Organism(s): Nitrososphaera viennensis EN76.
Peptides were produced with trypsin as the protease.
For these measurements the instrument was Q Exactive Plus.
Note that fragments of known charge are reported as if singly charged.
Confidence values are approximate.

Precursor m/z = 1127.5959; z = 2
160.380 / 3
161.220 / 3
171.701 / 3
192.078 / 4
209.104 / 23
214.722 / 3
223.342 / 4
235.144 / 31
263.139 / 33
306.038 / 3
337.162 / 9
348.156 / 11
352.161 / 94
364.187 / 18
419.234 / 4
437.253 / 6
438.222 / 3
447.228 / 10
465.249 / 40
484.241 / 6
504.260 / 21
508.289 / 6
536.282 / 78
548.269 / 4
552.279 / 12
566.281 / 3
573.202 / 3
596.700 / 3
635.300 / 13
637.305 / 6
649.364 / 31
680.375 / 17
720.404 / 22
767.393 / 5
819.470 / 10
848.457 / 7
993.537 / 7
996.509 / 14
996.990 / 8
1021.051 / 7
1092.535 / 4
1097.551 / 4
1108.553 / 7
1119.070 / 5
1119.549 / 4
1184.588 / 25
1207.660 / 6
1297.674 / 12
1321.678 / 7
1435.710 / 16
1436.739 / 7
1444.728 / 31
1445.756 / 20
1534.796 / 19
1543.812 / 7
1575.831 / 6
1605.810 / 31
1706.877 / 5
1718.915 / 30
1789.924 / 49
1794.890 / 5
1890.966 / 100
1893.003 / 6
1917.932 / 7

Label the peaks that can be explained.
y4+ (552.28), y5+ (680.38), y8+ (993.54), y9+ (1108.55), y11+ (1321.68), y12+ (1435.71), y13+ (1534.80), y14+ (1605.81), y15+ (1718.92), y16+ (1789.92), b3+ (352.16), b4+ (465.25), b5+ (536.28), b6+ (649.36), b7+ (720.40), b8+ (819.47), b4-H2O+ (447.23), b14-NH3+ (1444.73), a4+ (437.25), a5+ (508.29), precursor-NH3++ (1119.07)

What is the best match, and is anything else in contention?
VDHIAIAVNNVDEALKNYQK, probability 99%

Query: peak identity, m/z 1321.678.
Identity of m/z 1321.678: y11+ - the last 11 residues (NVDEALKNYQK), charge 1+.

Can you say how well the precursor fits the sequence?
Against the calculated m/z of 1127.5949, the error is +0.8 ppm.

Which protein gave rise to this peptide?
Methylmalonyl-CoA epimerase (NVIE_028610, A0A060HPR9), residues 3 to 22.